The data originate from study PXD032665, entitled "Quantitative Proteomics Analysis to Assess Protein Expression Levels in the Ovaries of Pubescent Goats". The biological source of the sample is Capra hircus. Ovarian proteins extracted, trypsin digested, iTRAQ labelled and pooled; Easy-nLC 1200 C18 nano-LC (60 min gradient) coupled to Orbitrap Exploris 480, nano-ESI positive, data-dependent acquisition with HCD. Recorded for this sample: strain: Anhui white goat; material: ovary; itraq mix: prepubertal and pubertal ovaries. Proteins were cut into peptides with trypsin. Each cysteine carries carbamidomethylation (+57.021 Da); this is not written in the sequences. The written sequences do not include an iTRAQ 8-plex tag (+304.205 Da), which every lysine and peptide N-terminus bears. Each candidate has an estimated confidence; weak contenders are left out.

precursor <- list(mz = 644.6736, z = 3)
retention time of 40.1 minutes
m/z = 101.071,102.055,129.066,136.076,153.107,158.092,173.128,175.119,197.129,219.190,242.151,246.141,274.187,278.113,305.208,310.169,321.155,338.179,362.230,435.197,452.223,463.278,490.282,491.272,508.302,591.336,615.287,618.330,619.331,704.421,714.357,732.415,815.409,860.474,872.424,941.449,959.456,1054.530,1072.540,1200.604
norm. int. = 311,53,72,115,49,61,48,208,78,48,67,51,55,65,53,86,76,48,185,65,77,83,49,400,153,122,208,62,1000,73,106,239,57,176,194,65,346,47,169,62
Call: GEQIQLSGTVYNYR 0.99
Modified residues: only the fixed ones
Theoretical neutral mass: 1931.0055 Da
Mass error: -3.4 ppm
Intensity explained: 85%
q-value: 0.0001
Order taken from the database: none
Fragment ions: [(619.331, "b3"), (491.272, "b2"), (959.456, "y8"), (101.071, "imm(Q)"), (732.415, "b4"), (615.287, "y4"), (175.119, "y1"), (872.424, "y7"), (362.230, "b1"), (860.474, "b5"), (1072.540, "y9"), (591.336, "a3"), (136.076, "imm(Y)"), (714.357, "y5"), (463.278, "a2"), (452.223, "y3"), (321.155, "y2-17"), (704.421, "a4"), (242.151, "internal QI"), (278.113, "internal YN"), (941.449, "y8-18"), (435.197, "y3-17"), (1200.604, "y10"), (158.092, "y1-17"), (815.409, "y6"), (102.055, "imm(E)"), (338.179, "y2"), (1054.530, "y9-18")]